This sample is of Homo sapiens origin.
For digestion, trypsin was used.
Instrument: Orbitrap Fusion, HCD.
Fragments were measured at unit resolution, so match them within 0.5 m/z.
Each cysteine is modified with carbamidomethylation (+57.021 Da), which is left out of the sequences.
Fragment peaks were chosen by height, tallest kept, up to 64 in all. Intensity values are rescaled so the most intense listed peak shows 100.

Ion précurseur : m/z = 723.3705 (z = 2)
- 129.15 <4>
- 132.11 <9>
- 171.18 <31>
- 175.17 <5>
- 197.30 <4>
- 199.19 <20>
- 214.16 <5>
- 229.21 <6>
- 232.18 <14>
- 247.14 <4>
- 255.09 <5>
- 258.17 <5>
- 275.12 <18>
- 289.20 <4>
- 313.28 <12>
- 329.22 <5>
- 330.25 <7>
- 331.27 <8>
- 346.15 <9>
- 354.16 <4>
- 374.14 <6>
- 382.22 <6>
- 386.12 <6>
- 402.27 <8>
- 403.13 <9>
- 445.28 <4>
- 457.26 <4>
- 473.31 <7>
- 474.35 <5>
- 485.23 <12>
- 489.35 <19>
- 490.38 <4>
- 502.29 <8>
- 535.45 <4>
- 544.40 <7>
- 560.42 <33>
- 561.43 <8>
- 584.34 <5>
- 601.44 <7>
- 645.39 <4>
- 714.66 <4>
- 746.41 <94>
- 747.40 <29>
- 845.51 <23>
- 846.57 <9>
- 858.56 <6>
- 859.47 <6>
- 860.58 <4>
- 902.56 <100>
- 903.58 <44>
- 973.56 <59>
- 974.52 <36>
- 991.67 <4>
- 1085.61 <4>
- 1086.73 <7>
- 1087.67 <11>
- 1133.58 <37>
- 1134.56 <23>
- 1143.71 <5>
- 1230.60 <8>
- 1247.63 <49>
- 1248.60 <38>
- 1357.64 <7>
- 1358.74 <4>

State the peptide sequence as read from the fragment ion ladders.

The neutral mass of the precursor (m/z 723.3705, 2+) is 1444.726 Da.

From the C-terminus, the y series, with water plus one proton (19.018) as its origin:
y1 175.17: +156.15 = R
y2 232.18: +57.01 = G
y3 331.27: +99.09 = V
y4 402.27: +71.00 = A
y5 489.35: +87.08 = S
y6 560.42: +71.07 = A
y7 746.41: +185.99 = W
y8 845.51: +99.10 = V
y9 902.56: +57.05 = G
y10 973.56: +71.00 = A
y11 1133.58: +160.02 = C(+57.02)
y12 1247.63: +114.05 = N
Last y ion to whole peptide (MH+): 198.10 = a gap that fits P + T, or V + V (order open)

From a start of one proton (1.007), the b ions read from the N-terminal end:
b2 199.19: +198.18 = a gap that fits P + T, or V + V (order open)
b4 473.31: +274.12 = a gap that fits C(+57.02) + N, or H + H (order open)
b5 544.40: +71.09 = A
b6 601.44: +57.04 = G

Combined: [198.18]NCAGVWASAVGR. These steps give only the mass of each gap.

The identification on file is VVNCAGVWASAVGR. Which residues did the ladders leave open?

198.18: VV, 198.137 by calculation
Its calculated mass is 1444.725 Da, and the precursor gives 1444.726.

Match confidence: almost certain
Peak labels: a2 at 171.18 | y1 at 175.17 | b2 at 199.19 | y2-H2O at 214.16 | y2 at 232.18 | b3 or y3-H2O at 313.28 | y3 at 331.27 | y4 at 402.27 | a4 at 445.28 | b4 at 473.31 | y5 at 489.35 | y5 M+1 at 490.38 | b5 at 544.40 | y6 at 560.42 | y6 M+1 at 561.43 | b6-NH3 at 584.34 | b6 at 601.44 | y7 at 746.41 | y7 M+1 at 747.40 | y8 at 845.51 | y8 M+1 at 846.57 | a8 at 858.56 | y9 at 902.56 | y9 M+1 at 903.58 | y10 at 973.56 | y10 M+1 at 974.52 | a11 at 1087.67 | y11 at 1133.58 | y11 M+1 at 1134.56 | y12-NH3 at 1230.60 | y12 at 1247.63 | y12 M+1 at 1248.60